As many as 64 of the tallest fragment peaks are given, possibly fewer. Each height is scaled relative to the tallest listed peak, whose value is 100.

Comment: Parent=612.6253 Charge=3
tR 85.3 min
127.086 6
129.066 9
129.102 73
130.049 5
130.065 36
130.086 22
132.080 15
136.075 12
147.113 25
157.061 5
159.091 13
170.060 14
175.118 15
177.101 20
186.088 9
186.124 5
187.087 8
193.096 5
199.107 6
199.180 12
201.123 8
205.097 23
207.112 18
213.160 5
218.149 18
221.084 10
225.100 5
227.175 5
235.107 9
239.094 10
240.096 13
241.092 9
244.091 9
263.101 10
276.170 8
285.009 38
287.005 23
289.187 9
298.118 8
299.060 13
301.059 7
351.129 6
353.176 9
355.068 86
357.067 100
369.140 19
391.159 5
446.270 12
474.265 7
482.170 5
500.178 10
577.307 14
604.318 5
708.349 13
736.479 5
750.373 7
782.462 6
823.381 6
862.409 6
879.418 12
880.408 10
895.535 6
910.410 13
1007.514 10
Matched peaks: 147.11 y1 | 218.15 y2 | 289.19 y3 | 474.27 y5 | 750.37 y7 | 879.42 y8 | 1007.51 y9 | 205.10 b2 | 129.10 y1-H2O | 130.09 y1-NH3 | 201.12 y2-NH3 | 187.09 b2-H2O | 177.10 a2
Matches:
  FGSFDQFKEEFANAAK (99%)
Modifications: none
Calculated mass: 1834.8526 Da
Error: +0.8 ppm
Cleavages seen: 8 of 15
Protein match: Superoxide dismutase (sodA, A0A0B6ALC7)
Protein's organism: Priestia megaterium
Precursor neutral mass: 1834.854 Da

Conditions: This one is from Priestia megaterium NBRC 15308 = ATCC 14581. The sample: strain: NBRC 15308 (ATCC 14581). Enzymatic digestion was performed using trypsin. Instrument of acquisition: Q Exactive.